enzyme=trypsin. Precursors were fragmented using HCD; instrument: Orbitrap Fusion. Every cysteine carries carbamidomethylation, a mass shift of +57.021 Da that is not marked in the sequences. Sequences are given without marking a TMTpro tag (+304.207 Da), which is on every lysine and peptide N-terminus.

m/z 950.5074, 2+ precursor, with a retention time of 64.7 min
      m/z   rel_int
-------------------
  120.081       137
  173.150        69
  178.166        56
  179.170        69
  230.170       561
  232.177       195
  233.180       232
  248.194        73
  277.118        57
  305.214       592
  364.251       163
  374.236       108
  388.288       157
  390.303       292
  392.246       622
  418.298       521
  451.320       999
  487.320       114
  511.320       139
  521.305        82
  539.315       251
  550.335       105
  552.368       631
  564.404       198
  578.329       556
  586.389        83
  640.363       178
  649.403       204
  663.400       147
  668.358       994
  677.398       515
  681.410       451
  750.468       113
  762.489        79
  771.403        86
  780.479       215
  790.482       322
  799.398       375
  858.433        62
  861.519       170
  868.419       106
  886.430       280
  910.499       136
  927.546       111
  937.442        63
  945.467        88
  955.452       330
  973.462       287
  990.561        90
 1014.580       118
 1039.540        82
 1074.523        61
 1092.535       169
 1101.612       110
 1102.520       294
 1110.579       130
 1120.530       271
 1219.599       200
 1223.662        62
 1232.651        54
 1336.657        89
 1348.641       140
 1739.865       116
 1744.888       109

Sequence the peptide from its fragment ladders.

Precursor neutral mass is 1899.000 Da (m/z 950.5074, charge state 2+).

Here is the y series, read from the C-terminus and starting from water plus a proton (19.018):
y1 451.320: +432.302 = K(+304.21)
y2 552.368: +101.048 = T
y3 681.410: +129.042 = E
y4 780.479: +99.069 = V
y5 927.546: +147.067 = F
y6 1014.580: +87.034 = S
y7 1101.612: +87.032 = S
y8 1232.651: +131.039 = M
Beyond the last y ion, up to the whole peptide (MH+): 667.36 = an unread stretch

b-ion ladder, read starting at the N-terminus, from a single proton (1.007):
b1 392.246: +391.239 = S with the terminal +304.21
b2 539.315: +147.069 = F
b3 668.358: +129.043 = E
b4 799.398: +131.040 = M
b5 886.430: +87.032 = S
b6 973.462: +87.032 = S
b7 1120.530: +147.068 = F
b8 1219.599: +99.069 = V
b9 1348.641: +129.042 = E
Remainder from the last b ion to MH+ minus water: 533.36 = perhaps K(+304.21) + T (order unknown)

The match is SFEMSSFVETK (calculated mass 1898.994 Da).

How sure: 0.99
Explained peaks:
| m/z | ion |
|---|---|
| 120.081 | imm(F) |
| 277.118 | internal-FE |
| 305.214 | whole tag |
| 364.251 | a1+ |
| 392.246 | b1+ |
| 451.320 | y1+ |
| 511.320 | a2+ |
| 521.305 | b2-H2O+ |
| 539.315 | b2+ |
| 552.368 | y2+ |
| 640.363 | a3+ |
| 663.400 | y3-H2O+ |
| 668.358 | b3+ |
| 681.410 | y3+ |
| 771.403 | a4+ |
| 780.479 | y4+ |
| 799.398 | b4+ |
| 858.433 | a5+ |
| 868.419 | b5-H2O+ |
| 886.430 | b5+ |
| 927.546 | y5+ |
| 945.467 | a6+ |
| 955.452 | b6-H2O+ |
| 973.462 | b6+ |
| 1014.580 | y6+ |
| 1092.535 | a7+ |
| 1101.612 | y7+ |
| 1102.520 | b7-H2O+ |
| 1120.530 | b7+ |
| 1219.599 | b8+ |
| 1232.651 | y8+ |
| 1348.641 | b9+ |
Looks chimeric with: LCVIAECGELK/2 at m/z 950.53, with y2+ 564.404, b2+ 578.329, b3+ 677.398, y4+ 750.468, b4+ 790.482, b5+ 861.519, y5+ 910.499, b6+ 990.561, y6+ 1039.540, y7+ 1110.579, y8+ 1223.662, b9+ 1336.657